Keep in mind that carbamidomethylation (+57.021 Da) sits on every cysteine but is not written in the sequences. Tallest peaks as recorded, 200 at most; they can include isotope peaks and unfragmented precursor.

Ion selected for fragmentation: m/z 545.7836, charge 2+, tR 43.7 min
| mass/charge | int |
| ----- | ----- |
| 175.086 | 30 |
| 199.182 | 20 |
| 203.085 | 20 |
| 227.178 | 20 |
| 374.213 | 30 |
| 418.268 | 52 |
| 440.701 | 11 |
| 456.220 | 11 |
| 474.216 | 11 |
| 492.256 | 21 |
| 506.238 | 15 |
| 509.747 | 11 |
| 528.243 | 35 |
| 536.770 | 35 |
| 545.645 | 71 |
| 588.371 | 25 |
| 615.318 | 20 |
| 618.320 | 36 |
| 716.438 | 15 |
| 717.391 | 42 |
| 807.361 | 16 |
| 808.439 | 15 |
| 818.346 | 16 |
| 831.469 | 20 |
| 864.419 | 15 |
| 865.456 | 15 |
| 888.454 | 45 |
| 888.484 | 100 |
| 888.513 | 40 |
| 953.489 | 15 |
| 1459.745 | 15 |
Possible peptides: {"AMGDQAVSLAK": 0.99}
Elemental formula: C45H79N13O16S
Calculated mass: 1089.5488 Da
Error: +3.5 ppm
Bonds covered: 5 of 10
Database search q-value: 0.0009
Taxon: Fasciola hepatica
Precursor neutral mass: 1089.553 Da
Order taken from the database: A1-M2, A6-V7, S8-K11
Fragment annotation:
ion	m/z
b2	203.09
y4	418.27
parent-H2O²⁺	536.77
y6	588.37
y7	716.44
y8	831.47
y9	888.48

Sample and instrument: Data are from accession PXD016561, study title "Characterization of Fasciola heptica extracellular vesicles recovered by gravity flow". Species: Fasciola hepatica. The study characterises the protein cargo of extracellular vesicles released in vitro by adult Fasciola hepatica and isolated by a gravity flow dialysis method, comparing it with vesicles from differential centrifugation, and tests their immunomodulatory effects on murine dendritic cells. The deposited data are a shotgun proteomics identification of the gravity-flow vesicles. Experimental condition: material: extracellular vesicles from excretory-secretory products; time: adult stage, 5 h culture; extract: gravity flow dialysis isolation. Cleavage enzyme: trypsin.